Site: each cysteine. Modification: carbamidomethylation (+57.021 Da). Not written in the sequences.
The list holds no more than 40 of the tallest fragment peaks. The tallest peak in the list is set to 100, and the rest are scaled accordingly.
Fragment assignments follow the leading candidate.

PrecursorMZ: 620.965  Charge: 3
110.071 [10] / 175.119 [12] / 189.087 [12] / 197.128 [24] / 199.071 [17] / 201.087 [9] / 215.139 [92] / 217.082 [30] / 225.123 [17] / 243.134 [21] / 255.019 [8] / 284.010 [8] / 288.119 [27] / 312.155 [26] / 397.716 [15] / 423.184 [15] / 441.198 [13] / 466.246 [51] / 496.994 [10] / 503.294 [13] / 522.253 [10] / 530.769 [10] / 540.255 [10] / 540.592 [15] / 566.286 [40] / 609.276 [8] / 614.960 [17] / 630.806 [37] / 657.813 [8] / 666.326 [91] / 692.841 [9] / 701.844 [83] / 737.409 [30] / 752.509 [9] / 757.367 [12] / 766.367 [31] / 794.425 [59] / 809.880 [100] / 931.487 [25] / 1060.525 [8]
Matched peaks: 175.12 is y1 +R, 503.29 is y5, 737.41 is y7 +PH, 794.43 is y8 +G, 397.72 is y8^2, 931.49 is y9 +H, 466.25 is y9^2, 1060.53 is y10 +Q(+0.98), 530.77 is y10^2, 566.29 is y11^2 +A, 630.81 is y12^2 +E, 666.33 is y13^2 +A, 701.84 is y14^2 +A, 766.37 is y15^2 +E, 809.88 is y16^2 +S, 540.26 is y16^3, 243.13 is b2 +EL, 522.25 is y10-NH3^2, 657.81 is y13-NH3^2, 692.84 is y14-H2O^2, 757.37 is y15-H2O^2, 225.12 is b2-H2O, 312.16 is b3-H2O, 441.20 is b4-H2O, 215.14 is a2, 614.96 is parent-H2O^3, 189.09 is SE-CO internal, 199.07 is SE-H2O internal, 201.09 is EA internal, 217.08 is SE internal, 288.12 is SEA internal, 110.07 is Imm-H, 540.59 is y16^3 iso1
Assignment: ELSEAAEAQ(+0.98)HGPHSAVAR
Posterior probability: 99%
Monoisotopic mass: 1859.8762 Da
Share of listed intensity explained: 92%
Bond coverage: 12 of 17
Source protein: Syntaxin-11 (STX11, O75558)

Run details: The sample under study is from Homo sapiens. Digestion enzyme: trypsin. These are HCD spectra.